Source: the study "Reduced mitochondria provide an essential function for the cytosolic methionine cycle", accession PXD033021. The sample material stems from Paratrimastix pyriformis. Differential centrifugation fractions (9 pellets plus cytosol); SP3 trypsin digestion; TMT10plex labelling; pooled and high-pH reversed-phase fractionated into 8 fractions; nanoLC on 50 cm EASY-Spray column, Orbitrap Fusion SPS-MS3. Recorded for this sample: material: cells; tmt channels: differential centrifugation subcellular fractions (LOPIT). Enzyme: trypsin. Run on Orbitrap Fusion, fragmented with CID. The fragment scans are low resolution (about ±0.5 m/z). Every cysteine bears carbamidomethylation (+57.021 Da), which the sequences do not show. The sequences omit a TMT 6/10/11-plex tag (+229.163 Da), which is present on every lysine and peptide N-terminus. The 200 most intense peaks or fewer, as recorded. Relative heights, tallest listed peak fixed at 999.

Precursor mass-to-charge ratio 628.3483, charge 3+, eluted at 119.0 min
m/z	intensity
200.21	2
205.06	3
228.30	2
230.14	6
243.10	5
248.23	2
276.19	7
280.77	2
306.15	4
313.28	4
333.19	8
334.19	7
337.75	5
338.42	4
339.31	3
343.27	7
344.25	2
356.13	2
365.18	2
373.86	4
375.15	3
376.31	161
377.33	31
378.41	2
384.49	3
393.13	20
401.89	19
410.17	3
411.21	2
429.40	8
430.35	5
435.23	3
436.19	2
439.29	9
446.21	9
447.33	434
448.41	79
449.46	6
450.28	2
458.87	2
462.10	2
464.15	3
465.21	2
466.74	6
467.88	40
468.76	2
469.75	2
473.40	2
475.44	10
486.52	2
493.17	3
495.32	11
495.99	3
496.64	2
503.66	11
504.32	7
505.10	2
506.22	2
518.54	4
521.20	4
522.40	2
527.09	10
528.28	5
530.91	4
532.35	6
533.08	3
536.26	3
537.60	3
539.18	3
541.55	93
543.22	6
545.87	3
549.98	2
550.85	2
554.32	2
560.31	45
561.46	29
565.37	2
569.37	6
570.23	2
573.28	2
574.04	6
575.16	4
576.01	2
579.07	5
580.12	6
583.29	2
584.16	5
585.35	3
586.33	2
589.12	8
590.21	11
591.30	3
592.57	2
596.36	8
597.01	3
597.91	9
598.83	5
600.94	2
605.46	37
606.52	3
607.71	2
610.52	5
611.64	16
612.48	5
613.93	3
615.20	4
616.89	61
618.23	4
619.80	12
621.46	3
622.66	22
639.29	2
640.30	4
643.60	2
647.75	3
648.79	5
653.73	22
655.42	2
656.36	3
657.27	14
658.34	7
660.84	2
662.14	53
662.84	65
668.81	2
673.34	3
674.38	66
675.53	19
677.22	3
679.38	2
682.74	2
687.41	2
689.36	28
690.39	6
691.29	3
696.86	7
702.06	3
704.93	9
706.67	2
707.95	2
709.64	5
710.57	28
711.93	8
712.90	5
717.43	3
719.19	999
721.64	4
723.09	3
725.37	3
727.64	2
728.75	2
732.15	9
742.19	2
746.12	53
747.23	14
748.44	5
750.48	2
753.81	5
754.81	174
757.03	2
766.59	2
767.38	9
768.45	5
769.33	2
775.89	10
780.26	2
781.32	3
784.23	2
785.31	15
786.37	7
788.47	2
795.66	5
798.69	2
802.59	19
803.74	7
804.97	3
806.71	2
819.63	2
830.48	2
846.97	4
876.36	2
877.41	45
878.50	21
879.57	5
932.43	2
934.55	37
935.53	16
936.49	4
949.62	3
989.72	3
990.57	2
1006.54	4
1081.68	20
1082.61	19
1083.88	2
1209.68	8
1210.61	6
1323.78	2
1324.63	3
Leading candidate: LSCVGMGFQNLAK
Confidence: high, 99%
Runners-up: -
Mods: only the fixed ones | Formula: C77[13C]8H141N19[15N]2O22S2 | Theoretical neutral mass: 1882.0211 Da | Precursor error: +1.1 ppm | Cleavages seen: 8 of 12 | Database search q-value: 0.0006 | From protein: 18S rRNA biogenesis protein (PAPYR_6717, A0ABQ8UEM5) | Location: 346-358 | Taxon: Paratrimastix pyriformis | Neutral mass: 1882.023 Da
What each peak is:
y1: 376.31
y2: 447.33
y3: 560.31
y4: 674.38
b4: 689.36
b6: 877.41
b7: 934.55
b7++: 467.88
b8++: 541.55
b9++: 605.46
b11++: 719.19
b12++: 754.81
prec-H2O+++: 622.66
y1 iso1: 377.33
y2 iso1: 448.41
y4 iso1: 675.53
b4 iso1: 690.39
b6 iso1: 878.50
b7 iso1: 935.53